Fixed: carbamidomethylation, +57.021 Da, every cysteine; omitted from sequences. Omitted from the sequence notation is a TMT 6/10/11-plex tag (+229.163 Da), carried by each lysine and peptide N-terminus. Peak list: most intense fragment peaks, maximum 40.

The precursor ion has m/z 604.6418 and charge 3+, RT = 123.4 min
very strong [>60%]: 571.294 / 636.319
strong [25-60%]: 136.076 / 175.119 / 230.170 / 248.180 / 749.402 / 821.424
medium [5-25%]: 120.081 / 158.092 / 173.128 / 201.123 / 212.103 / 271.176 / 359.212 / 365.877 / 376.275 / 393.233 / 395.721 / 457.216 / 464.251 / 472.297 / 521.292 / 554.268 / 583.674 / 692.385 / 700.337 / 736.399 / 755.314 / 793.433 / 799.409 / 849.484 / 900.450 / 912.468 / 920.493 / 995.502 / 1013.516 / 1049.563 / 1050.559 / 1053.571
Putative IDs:
* YQDLYTVEPNNAR 0.99
Modifications: only the fixed ones; Molecular formula: C77[13C]4H123N20[15N]O26; Error: -0.9 ppm; Protein: Voltage-dependent calcium channel subunit alpha-2/delta-1 (CACNA2D1, P54289); Species: Homo sapiens; Measured neutral mass: 1810.904 Da
Matched peaks: 175.119 = y1; 571.294 = y5; 700.337 = y6; 799.409 = y7; 900.450 = y8; 393.233 = b1; 521.292 = b2; 636.319 = b3; 749.402 = b4; 912.468 = b5; 1013.516 = b6; 158.092 = y1-NH3; 457.216 = y4-NH3; 554.268 = y5-NH3; 995.502 = b6-H2O; 173.128 = int. TV-CO; 201.123 = int. TV; 212.103 = int. PN; 136.076 = imm(Y); 230.170 = tag ion

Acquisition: This sample is of Homo sapiens origin. The sample: material: lung tissue; clinical group: never-smoker lung adenocarcinoma without EGFR or ALK alteration; extract: tryptic peptides, high-pH reversed-phase fraction, global proteome; fraction: 6. The protease used was trypsin. Acquired on Q Exactive with HCD.